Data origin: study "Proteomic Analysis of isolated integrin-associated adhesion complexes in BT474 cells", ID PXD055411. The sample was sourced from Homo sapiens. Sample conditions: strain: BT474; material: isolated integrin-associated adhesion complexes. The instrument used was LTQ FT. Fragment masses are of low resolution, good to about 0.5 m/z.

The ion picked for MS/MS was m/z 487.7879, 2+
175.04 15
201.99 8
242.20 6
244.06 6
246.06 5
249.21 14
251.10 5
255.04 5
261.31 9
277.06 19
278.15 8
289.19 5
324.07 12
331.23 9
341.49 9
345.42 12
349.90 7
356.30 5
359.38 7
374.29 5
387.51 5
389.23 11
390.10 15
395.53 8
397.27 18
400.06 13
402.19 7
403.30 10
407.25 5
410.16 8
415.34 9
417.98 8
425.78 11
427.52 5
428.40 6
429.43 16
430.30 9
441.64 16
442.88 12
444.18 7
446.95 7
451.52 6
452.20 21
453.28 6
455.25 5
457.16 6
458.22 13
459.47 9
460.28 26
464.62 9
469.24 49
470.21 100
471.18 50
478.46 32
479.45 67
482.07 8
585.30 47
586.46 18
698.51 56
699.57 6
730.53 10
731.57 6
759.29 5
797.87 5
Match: none found